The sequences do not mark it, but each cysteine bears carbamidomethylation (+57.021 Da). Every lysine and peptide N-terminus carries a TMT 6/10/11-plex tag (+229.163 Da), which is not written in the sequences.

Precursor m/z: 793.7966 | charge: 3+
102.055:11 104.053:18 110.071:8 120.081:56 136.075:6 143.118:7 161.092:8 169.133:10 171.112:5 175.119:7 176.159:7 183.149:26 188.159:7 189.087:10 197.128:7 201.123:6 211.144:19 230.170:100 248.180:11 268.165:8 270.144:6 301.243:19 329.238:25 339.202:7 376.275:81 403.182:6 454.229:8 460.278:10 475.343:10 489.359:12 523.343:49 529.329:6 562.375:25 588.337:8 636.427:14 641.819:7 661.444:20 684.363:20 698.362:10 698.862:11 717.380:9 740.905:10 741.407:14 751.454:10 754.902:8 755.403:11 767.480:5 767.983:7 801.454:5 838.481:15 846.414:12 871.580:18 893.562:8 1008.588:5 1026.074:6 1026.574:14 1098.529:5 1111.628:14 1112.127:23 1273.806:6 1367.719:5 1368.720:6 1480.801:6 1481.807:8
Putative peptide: no peptide assigned

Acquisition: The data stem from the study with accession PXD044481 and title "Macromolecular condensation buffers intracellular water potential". Species sampled: Mus musculus. The sample: material: primary lung fibroblasts; tmt channels: control, hypoosmotic, hyperosmotic, low temperature, high temperature (duplicates) mixed in one run. Protein digestion was performed with trypsin. Spectra were recorded on Q Exactive using HCD fragmentation.